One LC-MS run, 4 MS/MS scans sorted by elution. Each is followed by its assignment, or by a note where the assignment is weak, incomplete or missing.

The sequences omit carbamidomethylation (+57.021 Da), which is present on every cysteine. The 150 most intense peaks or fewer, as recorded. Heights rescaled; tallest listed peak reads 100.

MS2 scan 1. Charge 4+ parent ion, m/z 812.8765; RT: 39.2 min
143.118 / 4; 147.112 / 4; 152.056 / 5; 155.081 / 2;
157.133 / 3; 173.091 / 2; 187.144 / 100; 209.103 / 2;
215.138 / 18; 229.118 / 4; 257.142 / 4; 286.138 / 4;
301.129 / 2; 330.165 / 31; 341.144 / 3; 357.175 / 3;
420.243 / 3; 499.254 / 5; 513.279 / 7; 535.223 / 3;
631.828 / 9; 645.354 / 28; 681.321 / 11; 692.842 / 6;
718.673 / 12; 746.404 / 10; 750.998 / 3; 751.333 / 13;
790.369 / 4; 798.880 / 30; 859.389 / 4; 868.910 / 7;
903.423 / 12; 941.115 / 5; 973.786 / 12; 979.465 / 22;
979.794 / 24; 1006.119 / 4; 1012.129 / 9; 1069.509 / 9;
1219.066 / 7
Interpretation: TIDLGAAAHYTGDKAS(ph)PDQNASTHTPQSSVK
Confidence in the match: 85%
Chemical formula: C133H211N40O53P
Precursor error: -0.4 ppm
From protein: Clathrin interactor 1 (CLINT1, Q14677)
Location: 284-314
Ions assigned: 147.112 is y1+, 187.144 is a2+, 209.103 is int AH, 215.138 is b2+, 229.118 is int ID, 286.138 is int DLG, 301.129 is int HY, 330.165 is b3+, 341.144 is int PDQ, 357.175 is int DLGA, 420.243 is y4+, 645.354 is y6+, 692.842 is y13++, 746.404 is y7+, 790.369 is y15-NH3++, 798.880 is y15++, 868.910 is y17-H3PO4++, 973.786 is y28+++, 1012.129 is y29+++, 1069.509 is y21-H3PO4++

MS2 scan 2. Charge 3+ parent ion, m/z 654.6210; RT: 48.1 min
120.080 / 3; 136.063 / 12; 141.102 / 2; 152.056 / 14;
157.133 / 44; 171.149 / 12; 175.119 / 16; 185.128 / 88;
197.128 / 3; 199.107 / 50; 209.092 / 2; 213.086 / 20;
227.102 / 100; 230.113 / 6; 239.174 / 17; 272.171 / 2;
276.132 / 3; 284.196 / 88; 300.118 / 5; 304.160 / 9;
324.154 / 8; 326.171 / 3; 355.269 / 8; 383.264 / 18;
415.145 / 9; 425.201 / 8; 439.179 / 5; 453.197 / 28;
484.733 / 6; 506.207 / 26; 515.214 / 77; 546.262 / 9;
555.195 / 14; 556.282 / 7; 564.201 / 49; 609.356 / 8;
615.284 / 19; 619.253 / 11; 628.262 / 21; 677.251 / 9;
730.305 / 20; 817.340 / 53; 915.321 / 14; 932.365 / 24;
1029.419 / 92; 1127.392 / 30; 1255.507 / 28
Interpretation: ALVVPEPEPDSDS(ph)NQER
Confidence in the match: 99%
Chemical formula: C78H125N22O35P
Precursor error: -0.2 ppm
From protein: E3 ubiquitin-protein ligase BRE1A (RNF20, Q5VTR2)
Location: 126-142
Ions assigned: 157.133 is a2+, 175.119 is y1+, 185.128 is b2+, 197.128 is int VP, 199.107 is int PE-CO, 209.092 is int PE-H2O, 213.086 is int PD, 227.102 is int PE, 284.196 is b3+, 300.118 is int PDS, 304.160 is y2+, 324.154 is int PEP, 326.171 is int VPE, 355.269 is a4+, 383.264 is b4+, 415.145 is int PDSD, 439.179 is int PEPD, 453.197 is int PEPE, 515.214 is y9-H3PO4++, 546.262 is y4+, 555.195 is y9-H2O++, 564.201 is y9++, 609.356 is b6+, 615.284 is y5-H3PO4+, 628.262 is y11-H3PO4++, 677.251 is y11++, 730.305 is y6-H3PO4+, 817.340 is y7-H3PO4+, 915.321 is y7+, 932.365 is y8-H3PO4+, 1029.419 is y9-H3PO4+, 1127.392 is y9+, 1255.507 is y11-H3PO4+

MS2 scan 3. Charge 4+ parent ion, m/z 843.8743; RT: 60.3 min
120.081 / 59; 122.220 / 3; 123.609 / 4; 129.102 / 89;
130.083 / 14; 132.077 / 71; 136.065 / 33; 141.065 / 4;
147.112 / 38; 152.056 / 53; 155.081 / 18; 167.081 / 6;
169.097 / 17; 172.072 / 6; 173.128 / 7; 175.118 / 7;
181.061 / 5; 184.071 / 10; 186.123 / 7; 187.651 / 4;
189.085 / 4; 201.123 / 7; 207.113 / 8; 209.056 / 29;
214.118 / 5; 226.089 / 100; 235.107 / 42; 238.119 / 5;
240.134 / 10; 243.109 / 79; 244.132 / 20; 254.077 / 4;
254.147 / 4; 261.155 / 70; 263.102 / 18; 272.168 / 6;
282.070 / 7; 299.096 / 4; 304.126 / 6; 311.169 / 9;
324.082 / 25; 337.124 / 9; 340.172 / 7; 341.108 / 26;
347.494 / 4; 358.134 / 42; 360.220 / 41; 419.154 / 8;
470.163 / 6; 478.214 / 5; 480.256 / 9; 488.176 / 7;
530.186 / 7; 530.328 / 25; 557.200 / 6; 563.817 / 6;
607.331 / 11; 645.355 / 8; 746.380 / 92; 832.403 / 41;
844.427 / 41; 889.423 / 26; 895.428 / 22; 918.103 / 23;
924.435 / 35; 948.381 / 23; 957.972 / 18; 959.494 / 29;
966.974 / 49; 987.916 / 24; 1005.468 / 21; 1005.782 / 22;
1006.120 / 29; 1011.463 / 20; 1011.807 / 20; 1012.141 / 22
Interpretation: NQDFSSFDDTGKS(ph)SLGDMFSPIRDDAVVNK
Confidence in the match: 45%
Not ruled out: NQDFSSFDDTGKSS(ph)LGDMFSPIRDDAVVNK (35%)
The doubt is over which residue is modified.
Ions assigned (top candidate): 120.081 is F immonium, 129.102 is y1-H2O+, 130.083 is y1-NH3+, 147.112 is y1+, 173.128 is int SL-CO, 186.123 is int GK, 201.123 is int SL, 207.113 is int FS-CO, 214.118 is int VN, 235.107 is int FS, 243.109 is b2+, 244.132 is y2-NH3+, 261.155 is y2+, 263.102 is int DF, 341.108 is b3-NH3+, 358.134 is b3+, 360.220 is y3+, 488.176 is b4-NH3+, 530.328 is y5+, 563.817 is y10++, 607.331 is y11++, 645.355 is y6+, 746.380 is y13++, 832.403 is y15++, 948.381 is b25+++, 966.974 is y18-H3PO4++, 1005.782 is y27+++, 1006.120 is y27+++ iso1

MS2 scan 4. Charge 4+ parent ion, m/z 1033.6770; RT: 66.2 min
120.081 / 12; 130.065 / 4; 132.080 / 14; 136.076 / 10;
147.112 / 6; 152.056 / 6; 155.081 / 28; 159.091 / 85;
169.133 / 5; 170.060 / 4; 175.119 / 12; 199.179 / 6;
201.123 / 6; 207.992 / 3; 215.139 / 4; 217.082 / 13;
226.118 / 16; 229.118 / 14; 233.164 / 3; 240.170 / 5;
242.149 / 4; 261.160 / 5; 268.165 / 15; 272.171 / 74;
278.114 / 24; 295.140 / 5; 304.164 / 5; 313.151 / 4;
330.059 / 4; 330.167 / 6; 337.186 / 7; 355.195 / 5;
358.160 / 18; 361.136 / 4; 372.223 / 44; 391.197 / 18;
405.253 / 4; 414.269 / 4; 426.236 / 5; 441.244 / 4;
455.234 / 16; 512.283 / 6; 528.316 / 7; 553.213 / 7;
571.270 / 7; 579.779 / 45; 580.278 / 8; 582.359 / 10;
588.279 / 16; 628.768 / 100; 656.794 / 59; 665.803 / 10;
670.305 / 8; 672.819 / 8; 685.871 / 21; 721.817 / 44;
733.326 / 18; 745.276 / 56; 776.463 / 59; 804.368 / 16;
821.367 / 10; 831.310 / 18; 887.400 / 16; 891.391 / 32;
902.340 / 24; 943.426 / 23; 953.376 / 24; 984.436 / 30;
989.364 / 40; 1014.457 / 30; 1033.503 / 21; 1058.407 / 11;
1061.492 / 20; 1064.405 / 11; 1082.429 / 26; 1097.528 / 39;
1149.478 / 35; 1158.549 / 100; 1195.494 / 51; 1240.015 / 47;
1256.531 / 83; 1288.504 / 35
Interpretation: DTFEHDPSES(ph)IDEFNKSSATSGDIWPGLSAYDNS(ph)PR
Confidence in the match: 60%
Not ruled out: DTFEHDPS(ph)ESIDEFNKSSATSGDIWPGLSAYDNS(ph)PR (5%); DTFEHDPSESIDEFNKS(ph)SATSGDIWPGLSAYDNS(ph)PR (5%); DTFEHDPSESIDEFNKSS(ph)ATSGDIWPGLSAYDNS(ph)PR (5%)
The doubt is over which residue is modified.
Ions assigned (top candidate): 120.081 is F immonium, 136.076 is Y immonium, 155.081 is int PG, 159.091 is W immonium, 175.119 is y1+, 201.123 is int LS, 217.082 is b2+, 229.118 is int ID, 268.165 is int PGL, 272.171 is y2+, 355.195 is int PGLS, 358.160 is int IDE, 361.136 is int TSGD, 426.236 is int PGLSA, 455.234 is y4-H3PO4+, 553.213 is y4+, 579.779 is y11-H3PO4++, 580.278 is y11-H3PO4++ iso1, 628.768 is y11++, 672.819 is y12-H3PO4++, 733.326 is y6-H3PO4+, 745.276 is b6+, 804.368 is y7-H3PO4+, 831.310 is y6+, 891.391 is y8-H3PO4+, 902.340 is y7+, 989.364 is y8+, 1058.407 is b9+, 1061.492 is y10-H3PO4+, 1064.405 is b18-H2O++, 1158.549 is y11-H3PO4+, 1240.015 is b23-H3PO4++, 1256.531 is y11+

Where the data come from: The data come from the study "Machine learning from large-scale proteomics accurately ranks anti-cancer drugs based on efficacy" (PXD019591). The specimen is from Homo sapiens. The sample: material: cancer cell line. Enzyme used for proteolysis: trypsin. MS instrument: Q Exactive Plus.